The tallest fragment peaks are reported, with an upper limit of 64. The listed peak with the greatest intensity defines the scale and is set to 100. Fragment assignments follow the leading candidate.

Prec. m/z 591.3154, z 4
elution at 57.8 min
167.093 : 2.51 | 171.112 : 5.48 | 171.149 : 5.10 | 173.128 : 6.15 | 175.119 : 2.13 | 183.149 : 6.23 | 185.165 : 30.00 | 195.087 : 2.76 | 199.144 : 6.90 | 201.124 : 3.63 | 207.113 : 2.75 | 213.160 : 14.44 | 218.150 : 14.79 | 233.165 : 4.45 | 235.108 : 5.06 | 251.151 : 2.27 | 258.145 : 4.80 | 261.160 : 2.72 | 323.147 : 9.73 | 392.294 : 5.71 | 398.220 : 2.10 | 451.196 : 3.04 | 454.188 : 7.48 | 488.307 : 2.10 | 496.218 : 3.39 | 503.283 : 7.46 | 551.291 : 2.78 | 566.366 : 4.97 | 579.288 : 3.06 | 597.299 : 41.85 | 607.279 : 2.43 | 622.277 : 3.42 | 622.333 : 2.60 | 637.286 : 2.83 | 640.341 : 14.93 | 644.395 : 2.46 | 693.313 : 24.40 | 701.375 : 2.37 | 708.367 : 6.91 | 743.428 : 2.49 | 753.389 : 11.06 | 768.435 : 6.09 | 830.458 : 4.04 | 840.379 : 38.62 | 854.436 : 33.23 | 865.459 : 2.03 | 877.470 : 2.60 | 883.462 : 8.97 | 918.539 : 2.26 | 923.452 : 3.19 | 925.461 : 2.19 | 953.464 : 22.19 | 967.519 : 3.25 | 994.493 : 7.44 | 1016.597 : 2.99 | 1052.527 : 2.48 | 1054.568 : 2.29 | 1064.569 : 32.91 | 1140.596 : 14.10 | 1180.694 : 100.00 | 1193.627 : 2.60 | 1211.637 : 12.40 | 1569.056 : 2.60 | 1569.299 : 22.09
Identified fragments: 218.150 y2 +AK, 167.093 y3++ +D, 503.283 y5 +GL, 640.341 y6 +H, 768.435 y7 +K, 883.462 y8 +D, 1140.596 y11 +SGL, 1211.637 y12 +A, 195.087 b2 +GH, 323.147 b3 +Q, 454.188 b4 +M, 622.277 b6 +PA, 693.313 b7 +A, 840.379 b8 +F, 953.464 b9 +L, 1052.527 b10 +V, 201.124 y2-NH3, 622.333 y6-H2O, 865.459 y8-H2O, 1193.627 y12-H2O, 258.145 VAS internal
Interpretation: GHQMPAAFLVVASGLDKHGLDAK (very strong, 99%)
PTMs: none
Elemental formula: C105H168N30O30S
Bond coverage: 16 of 22
Order not shown by the fragments: G1-H2, P5-A6, S13-L15, G19-L20, A22-K23

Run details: The sample was obtained from Schistosoma mansoni. Experimental condition: material: esophageal fragment; time: adult, 45 days after mouse infection. Proteolytic enzyme: trypsin.